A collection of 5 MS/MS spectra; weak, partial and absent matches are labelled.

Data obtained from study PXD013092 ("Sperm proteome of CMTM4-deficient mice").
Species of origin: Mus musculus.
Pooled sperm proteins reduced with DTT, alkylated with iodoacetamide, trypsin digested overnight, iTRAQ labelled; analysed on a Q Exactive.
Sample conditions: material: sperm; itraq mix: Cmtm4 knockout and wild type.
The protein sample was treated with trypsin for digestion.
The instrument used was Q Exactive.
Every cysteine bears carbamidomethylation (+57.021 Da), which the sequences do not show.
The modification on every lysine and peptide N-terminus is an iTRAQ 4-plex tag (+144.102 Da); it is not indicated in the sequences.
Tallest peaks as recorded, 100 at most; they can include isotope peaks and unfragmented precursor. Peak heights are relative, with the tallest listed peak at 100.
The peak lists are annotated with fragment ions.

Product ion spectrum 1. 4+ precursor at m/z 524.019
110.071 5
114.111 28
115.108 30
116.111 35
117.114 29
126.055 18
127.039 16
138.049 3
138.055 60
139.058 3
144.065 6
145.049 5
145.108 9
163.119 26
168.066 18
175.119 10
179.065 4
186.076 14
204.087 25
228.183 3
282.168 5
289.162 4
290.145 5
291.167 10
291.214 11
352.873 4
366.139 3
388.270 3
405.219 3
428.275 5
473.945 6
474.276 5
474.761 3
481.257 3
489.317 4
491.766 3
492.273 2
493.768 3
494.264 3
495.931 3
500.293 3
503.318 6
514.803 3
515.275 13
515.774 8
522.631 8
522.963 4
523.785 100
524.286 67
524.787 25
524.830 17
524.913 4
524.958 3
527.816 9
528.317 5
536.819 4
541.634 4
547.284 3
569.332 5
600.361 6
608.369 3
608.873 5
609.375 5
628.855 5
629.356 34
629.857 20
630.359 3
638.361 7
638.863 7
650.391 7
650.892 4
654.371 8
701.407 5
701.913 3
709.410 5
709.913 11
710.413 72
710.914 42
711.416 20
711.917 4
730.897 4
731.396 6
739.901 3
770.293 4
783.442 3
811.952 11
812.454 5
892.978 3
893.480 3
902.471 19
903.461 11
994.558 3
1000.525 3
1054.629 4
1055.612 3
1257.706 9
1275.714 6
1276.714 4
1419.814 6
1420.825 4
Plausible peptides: unknown

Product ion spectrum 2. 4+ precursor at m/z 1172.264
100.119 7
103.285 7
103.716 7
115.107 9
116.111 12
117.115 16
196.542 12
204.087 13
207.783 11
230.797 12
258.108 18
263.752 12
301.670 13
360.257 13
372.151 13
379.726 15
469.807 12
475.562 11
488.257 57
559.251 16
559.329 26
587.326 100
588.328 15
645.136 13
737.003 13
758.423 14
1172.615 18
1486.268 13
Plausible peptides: not identified

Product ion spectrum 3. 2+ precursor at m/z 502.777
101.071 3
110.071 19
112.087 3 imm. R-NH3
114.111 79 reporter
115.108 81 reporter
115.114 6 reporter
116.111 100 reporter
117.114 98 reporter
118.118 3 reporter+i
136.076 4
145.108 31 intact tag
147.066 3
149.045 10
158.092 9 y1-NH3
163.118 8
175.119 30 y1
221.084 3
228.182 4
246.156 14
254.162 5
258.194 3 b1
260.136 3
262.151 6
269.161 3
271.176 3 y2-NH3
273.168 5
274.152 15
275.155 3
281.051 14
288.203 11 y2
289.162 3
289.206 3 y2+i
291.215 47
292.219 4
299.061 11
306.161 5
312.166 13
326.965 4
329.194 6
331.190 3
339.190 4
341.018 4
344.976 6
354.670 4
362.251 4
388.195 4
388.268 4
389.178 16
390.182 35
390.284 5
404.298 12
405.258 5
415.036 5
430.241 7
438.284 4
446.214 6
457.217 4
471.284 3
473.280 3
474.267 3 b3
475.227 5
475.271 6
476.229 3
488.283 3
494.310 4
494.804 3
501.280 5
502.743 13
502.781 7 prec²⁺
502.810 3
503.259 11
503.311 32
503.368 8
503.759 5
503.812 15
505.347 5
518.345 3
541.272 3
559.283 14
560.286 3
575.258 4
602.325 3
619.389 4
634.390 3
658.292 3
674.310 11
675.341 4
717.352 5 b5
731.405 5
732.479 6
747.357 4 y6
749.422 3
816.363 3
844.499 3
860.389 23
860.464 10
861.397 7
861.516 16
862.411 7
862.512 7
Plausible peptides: {"IESENLR": "25%", "LESENIR": "25%", "ENSIELR": "20%"}

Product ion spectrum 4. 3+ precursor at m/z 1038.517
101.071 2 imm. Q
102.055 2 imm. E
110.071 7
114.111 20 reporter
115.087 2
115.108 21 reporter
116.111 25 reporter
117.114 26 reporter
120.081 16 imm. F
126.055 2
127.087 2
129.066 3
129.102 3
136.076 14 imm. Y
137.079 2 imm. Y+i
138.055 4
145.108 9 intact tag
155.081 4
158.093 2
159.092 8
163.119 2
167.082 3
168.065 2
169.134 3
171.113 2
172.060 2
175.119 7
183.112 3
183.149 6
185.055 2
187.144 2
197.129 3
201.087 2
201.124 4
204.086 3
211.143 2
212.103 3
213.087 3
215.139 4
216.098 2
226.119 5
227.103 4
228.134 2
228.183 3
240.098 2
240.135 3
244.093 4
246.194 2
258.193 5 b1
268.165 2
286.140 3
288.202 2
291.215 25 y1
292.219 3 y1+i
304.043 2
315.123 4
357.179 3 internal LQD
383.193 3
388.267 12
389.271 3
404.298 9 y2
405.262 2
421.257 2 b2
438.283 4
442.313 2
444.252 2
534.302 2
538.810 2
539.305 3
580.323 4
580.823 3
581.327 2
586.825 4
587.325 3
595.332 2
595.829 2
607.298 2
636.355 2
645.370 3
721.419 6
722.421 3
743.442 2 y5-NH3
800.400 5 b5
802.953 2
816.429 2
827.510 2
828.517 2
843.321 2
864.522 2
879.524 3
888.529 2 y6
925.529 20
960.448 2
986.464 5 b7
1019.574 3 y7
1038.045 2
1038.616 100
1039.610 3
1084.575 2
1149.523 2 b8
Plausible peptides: {"LYYSEADYGDNSQIAFLMQLQDIK": "90%"}

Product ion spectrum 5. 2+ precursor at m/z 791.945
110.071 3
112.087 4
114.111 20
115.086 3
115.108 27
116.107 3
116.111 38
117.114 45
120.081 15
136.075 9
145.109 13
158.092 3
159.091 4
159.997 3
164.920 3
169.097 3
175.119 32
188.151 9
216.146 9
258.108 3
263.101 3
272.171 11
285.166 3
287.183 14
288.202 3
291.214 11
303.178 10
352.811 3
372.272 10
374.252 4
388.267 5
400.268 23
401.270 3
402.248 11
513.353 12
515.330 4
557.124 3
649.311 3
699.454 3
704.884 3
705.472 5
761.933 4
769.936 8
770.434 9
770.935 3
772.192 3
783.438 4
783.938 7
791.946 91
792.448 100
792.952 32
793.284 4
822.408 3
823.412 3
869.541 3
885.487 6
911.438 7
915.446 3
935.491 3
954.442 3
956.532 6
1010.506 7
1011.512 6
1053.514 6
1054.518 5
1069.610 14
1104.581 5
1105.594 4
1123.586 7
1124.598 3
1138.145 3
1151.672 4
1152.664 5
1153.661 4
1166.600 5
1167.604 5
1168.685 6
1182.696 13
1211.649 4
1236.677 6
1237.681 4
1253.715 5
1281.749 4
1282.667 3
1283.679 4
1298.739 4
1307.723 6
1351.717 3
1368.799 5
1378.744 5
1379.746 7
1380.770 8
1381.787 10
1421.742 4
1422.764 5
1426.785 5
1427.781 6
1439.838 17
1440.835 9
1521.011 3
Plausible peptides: no peptide assigned